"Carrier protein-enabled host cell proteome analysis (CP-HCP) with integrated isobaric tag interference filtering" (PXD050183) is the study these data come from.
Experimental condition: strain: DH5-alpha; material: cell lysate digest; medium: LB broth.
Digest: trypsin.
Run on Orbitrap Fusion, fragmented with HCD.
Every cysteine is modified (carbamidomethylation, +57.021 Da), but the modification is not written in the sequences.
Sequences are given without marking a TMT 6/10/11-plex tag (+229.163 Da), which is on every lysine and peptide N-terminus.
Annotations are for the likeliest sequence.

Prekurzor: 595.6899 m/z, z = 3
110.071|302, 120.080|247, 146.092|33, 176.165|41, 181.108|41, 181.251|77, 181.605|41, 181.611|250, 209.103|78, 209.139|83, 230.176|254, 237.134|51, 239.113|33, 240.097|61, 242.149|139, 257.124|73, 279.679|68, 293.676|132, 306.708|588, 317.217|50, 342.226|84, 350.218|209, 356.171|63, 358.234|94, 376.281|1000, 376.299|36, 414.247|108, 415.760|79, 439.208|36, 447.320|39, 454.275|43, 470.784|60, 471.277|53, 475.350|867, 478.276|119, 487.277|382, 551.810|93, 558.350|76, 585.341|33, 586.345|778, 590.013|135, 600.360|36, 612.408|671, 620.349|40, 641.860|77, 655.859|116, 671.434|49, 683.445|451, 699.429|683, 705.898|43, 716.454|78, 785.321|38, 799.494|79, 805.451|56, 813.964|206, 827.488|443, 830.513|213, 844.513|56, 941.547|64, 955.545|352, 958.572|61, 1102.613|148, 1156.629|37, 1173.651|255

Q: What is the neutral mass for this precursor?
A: With 1.00728 as the proton mass, (m/z − 1.00728) × 3 = 1784.048 Da.

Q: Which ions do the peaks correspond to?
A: y1 376.281 | y2 475.350 | b3 586.345 | b4 699.429 | y3 612.408 | y3²⁺ 306.708 | y4 683.445 | b5 827.488 | b2 487.277 | b6 955.545 | H immonium 110.071 | b8 1173.651 | F immonium 120.080 | y5 830.513 | b7 1102.613 | LQ internal 242.149 | parent-NH3³⁺ 590.013 | b9²⁺ 655.859 | b1 358.234 | y4²⁺ 342.226 | HV-CO internal 209.139 | a5 799.494 | y5²⁺ 415.760 | AH internal 209.103 | a3 558.350 | QQ internal 257.124 | y6-NH3 941.547 | FAH internal 356.171 | y6 958.572 | y6-NH3²⁺ 471.277 | HV internal 237.134 | a4 671.434 | y10-NH3²⁺ 705.898 | AH-CO internal 181.108 | b8-NH3 1156.629 | y8²⁺ 600.360

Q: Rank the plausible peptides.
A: QEVLQQFAHVK (confidence 0.99)

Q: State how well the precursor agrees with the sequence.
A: Calc. m/z 595.6856, error +7.2 ppm.

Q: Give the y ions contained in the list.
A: y1, y2, y3, y4, y5, y6 and y8.